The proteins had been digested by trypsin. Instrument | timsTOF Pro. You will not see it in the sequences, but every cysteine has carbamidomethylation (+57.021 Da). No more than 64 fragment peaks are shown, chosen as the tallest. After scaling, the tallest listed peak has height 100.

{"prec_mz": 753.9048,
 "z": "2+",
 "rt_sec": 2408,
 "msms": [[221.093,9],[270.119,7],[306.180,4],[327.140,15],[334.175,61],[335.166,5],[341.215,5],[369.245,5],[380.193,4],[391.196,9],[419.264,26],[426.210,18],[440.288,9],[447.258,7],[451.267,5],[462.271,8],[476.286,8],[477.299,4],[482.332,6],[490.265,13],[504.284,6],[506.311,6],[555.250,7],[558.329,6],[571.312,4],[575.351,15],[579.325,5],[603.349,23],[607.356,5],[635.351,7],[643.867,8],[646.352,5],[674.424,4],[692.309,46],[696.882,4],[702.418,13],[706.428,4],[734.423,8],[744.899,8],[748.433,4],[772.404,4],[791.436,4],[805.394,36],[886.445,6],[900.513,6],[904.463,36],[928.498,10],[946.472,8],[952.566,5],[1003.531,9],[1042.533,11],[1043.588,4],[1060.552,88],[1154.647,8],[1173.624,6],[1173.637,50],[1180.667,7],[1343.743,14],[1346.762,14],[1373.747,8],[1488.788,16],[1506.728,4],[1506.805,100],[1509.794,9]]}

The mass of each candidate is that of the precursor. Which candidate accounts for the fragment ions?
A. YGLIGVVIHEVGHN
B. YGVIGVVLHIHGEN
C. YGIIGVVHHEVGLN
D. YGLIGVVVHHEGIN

YGLIGVVIHEVGHN, listed as A. Matched b and y ions by option: 20 for A, 4 for B, 13 for C and 13 for D.

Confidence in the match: 0.99
Peak annotations:
b2 221.093
y2 270.119
a3 306.180
y3 327.140
b3 334.175
int IHE 380.193
a4 419.264
y4 426.210
b4 447.258
a5 476.286
b5 504.284
y5 555.250
a6 575.351
b6 603.349
y12-NH3++ 635.351
y12++ 643.867
a7 674.424
y6 692.309
b7 702.418
precursor-H2O++ 744.899
y7 805.394
y8-H2O 886.445
y8 904.463
b9 952.566
y9 1003.531
y10-H2O 1042.533
y10 1060.552
y11 1173.637
b11 1180.667
y13 1343.743
precursor 1506.805